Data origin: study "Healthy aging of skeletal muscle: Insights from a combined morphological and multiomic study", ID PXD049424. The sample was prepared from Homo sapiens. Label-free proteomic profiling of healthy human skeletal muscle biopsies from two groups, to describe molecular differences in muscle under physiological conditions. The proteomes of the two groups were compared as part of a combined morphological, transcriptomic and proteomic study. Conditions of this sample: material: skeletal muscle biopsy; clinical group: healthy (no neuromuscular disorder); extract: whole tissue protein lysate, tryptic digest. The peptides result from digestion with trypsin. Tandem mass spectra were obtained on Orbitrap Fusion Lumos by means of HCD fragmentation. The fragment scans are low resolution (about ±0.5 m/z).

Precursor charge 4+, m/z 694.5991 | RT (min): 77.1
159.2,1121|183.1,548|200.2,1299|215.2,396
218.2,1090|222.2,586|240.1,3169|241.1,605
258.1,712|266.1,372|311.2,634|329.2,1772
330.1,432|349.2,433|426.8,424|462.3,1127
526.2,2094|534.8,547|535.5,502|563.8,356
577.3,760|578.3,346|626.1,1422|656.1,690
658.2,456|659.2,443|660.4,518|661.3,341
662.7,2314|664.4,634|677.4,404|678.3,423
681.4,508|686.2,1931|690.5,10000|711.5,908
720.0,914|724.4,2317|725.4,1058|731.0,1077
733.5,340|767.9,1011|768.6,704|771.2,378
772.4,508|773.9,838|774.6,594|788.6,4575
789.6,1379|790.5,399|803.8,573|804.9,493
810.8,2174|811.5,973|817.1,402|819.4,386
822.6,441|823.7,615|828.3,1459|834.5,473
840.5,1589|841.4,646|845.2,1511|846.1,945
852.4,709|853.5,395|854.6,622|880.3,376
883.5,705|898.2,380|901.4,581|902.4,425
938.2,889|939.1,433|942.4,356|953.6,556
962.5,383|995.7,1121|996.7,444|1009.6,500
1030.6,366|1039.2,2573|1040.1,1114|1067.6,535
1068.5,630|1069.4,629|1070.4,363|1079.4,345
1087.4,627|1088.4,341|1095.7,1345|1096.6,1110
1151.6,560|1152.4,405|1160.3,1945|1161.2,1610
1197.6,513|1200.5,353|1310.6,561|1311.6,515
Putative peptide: EKAQELSDWIHQLESEKFDLMAK 0.99
Elemental formula: C123H191N31O40S; Monoisotopic mass: 2774.3585 Da; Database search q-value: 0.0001; Protein match: Troponin T, slow skeletal muscle (TNNT1, P13805); Protein's organism: Homo sapiens
Ion assignments:
159.2  W immonium
200.2  y2-H2O
218.2  y2
240.1  b2-H2O
258.1  b2
311.2  b3-H2O
329.2  b3
349.2  y3
462.3  y4
526.2  y13+++
577.3  y5
578.3  y5 13C
656.1  y11++
681.4  b6-H2O
690.5  prec-H2O++++
720.0  y12++
724.4  y6
725.4  y6 13C
731.0  y18+++
733.5  b12++
773.9  y19+++
788.6  y13++
840.5  y21+++
845.2  y14++
852.4  y7
853.5  y7 13C
854.6  b14++
883.5  b8-H2O
901.4  b8
902.4  b8 13C
938.2  y15++
962.5  b16++
995.7  y16++
1039.2  y17++
1068.5  y9
1095.7  y18++
1160.3  y19++
1197.6  y10
1200.5  b10
1310.6  y11
1311.6  y11 13C